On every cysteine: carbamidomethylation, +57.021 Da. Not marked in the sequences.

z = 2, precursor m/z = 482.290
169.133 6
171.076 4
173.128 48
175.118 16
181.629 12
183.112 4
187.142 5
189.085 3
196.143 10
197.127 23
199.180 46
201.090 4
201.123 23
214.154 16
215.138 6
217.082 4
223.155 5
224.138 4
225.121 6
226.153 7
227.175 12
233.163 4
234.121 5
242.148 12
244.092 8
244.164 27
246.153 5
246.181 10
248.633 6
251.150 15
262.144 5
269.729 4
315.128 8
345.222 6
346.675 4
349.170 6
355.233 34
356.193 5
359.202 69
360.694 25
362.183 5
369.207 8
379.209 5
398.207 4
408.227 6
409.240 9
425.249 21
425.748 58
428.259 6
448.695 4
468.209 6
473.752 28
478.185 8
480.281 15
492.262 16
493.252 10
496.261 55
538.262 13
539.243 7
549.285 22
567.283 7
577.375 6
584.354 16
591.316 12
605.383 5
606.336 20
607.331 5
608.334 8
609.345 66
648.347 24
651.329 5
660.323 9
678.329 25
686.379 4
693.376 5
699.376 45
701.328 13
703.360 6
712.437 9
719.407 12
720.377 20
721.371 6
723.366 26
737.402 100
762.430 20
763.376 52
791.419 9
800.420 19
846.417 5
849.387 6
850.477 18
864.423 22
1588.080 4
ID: ILQLHPSR - firm
Mods: none
Formula: C43H74N14O11
Monoisotopic mass: 962.5661 Da
Explained intensity: 36%
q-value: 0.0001
Source protein: Low-affinity phosphate transporter PHO91 (PHO91, P27514)
Residues: 672-679
Taxon: Saccharomyces cerevisiae
Identified fragments: 175.118 is y1, 359.202 is y3, 496.261 is y4, 248.633 is y4^2, 609.345 is y5, 737.402 is y6, 369.207 is y6^2, 425.748 is y7^2, 227.175 is b2, 355.233 is b3, 720.377 is y6-NH3, 360.694 is y6-NH3^2, 199.180 is a2, 379.209 is int(QLH)
Probable second peptide in the scan: QIDQAYVK [z=2] - 242.148 is b2, 246.181 is y2, 409.240 is y3, 480.281 is y4, 608.334 is y5, 723.366 is y6

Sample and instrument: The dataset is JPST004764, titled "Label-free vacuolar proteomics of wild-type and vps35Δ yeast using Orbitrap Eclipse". The sample was prepared from Saccharomyces cerevisiae. The digestion used trypsin. Data were collected with HCD fragmentation on Orbitrap Eclipse.